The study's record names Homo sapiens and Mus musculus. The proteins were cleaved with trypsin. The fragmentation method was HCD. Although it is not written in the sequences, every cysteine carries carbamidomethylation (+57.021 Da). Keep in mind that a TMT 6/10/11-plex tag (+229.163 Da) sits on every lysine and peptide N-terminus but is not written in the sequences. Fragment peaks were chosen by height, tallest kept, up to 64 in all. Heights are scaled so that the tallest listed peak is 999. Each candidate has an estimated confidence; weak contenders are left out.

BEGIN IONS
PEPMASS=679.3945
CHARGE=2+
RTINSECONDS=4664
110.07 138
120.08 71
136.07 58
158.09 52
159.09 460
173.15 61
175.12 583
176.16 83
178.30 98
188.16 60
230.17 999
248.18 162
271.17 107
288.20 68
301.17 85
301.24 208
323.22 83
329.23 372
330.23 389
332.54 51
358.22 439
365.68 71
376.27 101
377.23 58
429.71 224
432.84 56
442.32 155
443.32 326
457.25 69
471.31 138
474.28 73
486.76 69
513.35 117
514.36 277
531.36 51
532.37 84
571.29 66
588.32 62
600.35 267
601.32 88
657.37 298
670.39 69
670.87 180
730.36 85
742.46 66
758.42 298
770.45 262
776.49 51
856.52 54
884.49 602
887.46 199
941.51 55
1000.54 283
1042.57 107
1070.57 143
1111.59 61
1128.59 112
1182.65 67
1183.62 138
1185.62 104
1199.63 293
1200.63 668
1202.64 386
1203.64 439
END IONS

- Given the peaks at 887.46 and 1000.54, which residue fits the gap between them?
  The peaks are 113.08 apart, matching leucine or isoleucine (L/I) with residue mass 113.08.

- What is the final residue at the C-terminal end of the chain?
  That is arginine (R).

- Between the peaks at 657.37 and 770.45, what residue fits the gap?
  The gap amounts to 113.08; the matching residue is leucine or isoleucine (L/I) at residue mass 113.08.

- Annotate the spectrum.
  intact tag: 230.17
b6: 884.49
y1: 175.12
imm W: 159.09
b1: 358.22
a1: 330.23
b4: 657.37
y6: 758.42
y8: 1000.54
b3: 600.35
b5: 770.45
y7: 887.46
precursor-NH3^2+: 670.87
b7: 1070.57
b2: 471.31
a7: 1042.57
y2-NH3: 271.17
y3: 474.28
y3-NH3: 457.25
y2: 288.20
y4-NH3: 571.29
a5: 742.46
y4: 588.32
y1-NH3: 158.09

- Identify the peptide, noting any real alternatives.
  QLEGLNWLR - 99%

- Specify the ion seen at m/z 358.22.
  At m/z 358.22: b1, corresponding to the first residue (Q), charge 1+.

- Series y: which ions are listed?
  y1, y2, y3, y4, y6, y7 and y8.

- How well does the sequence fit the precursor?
  The mass error is +2.0 ppm, as the calculated m/z is 679.3931.